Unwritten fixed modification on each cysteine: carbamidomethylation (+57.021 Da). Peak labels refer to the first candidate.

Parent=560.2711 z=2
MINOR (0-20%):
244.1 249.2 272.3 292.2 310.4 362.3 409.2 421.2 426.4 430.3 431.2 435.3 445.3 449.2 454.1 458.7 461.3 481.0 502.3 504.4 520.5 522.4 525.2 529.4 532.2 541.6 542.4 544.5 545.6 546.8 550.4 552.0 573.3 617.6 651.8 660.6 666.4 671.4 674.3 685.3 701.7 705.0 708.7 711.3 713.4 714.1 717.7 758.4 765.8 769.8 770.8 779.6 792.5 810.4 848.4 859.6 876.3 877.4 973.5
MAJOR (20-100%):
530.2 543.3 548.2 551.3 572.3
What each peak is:
y2: 310.4
y3: 409.2
y4: 572.3
y5: 671.4
y6: 758.4
y7++: 461.3
b4: 449.2
b5: 548.2
b6: 711.3
b7: 810.4
b8: 973.5
b4-H2O: 431.2
b5-H2O: 530.2
a4: 421.2
parent-H2O++: 551.3
y4 M+1: 573.3
Proposed sequence: [Dehydrated]-ESYSVYVYK
Match confidence: near certain, 99%
Not ruled out: none close
Formula: C54H74N10O16
Theoretical neutral mass: 1118.5284 Da
Mass error: -0.7 ppm
Cleavages seen: 7 of 8
Measured neutral mass: 1118.528 Da
Residues the ladder does not order: E1-S2

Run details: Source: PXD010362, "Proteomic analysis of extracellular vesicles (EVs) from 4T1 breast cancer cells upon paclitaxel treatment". The sample analysed here came from Mus musculus. Sample conditions: strain: 4T1; material: extracellular vesicles; treatment: vehicle (cremophor); time: 72 h; medium: EV-depleted medium with 5% FBS. The instrument was LTQ Orbitrap Elite. The fragment scans are low resolution (about ±0.5 m/z).